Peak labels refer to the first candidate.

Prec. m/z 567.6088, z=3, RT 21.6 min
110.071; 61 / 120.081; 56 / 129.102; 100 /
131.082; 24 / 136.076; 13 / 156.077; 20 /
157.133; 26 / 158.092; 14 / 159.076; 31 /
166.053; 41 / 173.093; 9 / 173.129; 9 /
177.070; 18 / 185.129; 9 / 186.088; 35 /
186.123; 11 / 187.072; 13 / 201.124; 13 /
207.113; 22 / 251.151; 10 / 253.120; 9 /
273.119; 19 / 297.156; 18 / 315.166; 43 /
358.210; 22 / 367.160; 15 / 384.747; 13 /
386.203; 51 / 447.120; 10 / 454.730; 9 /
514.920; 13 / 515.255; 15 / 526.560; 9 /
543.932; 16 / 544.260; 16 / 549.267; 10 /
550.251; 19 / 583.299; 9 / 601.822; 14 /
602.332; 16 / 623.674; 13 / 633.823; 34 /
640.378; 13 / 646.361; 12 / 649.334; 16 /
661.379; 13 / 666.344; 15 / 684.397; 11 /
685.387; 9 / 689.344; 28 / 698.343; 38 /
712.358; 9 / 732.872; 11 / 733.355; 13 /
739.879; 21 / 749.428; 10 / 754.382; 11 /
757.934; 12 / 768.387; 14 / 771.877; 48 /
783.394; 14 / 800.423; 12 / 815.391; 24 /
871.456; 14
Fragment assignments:
- 166.05: y1
- 454.73: y7(2+)
- 583.30: y9(2+)
- 633.82: y10(2+)
- 698.34: y11(2+)
- 771.88: y12(2+)
- 514.92: y12(3+)
- 815.39: y13(2+)
- 543.93: y13(3+)
- 159.08: b2
- 768.39: b13(2+)
- 601.82: y10-CH4SO(2+)
- 666.34: y11-CH4SO(2+)
- 689.34: y11-H2O(2+)
- 739.88: y12-CH4SO(2+)
- 783.39: y13-CH4SO(2+)
- 131.08: a2
- 120.08: Imm-F
- 515.26: y12(3+) iso1
Candidates, best first:
  ASFETKESRKEELM[Oxidation], probability 99%
Modifications: oxidation on M14
Calculated monoisotopic mass: 1699.8087 Da
Bond coverage: 7 of 13
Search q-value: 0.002
Protein's organism: Homo sapiens
Precursor neutral mass: 1699.805 Da
Order not shown by the fragments: K6-E7, S8-L13

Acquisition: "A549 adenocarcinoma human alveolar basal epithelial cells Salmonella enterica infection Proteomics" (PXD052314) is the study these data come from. Species in the dataset: Escherichia coli and Homo sapiens. The sample: strain: A549; material: cells. The samples were not digested with a protease. Instrument and fragmentation method: Orbitrap Exploris 480, HCD.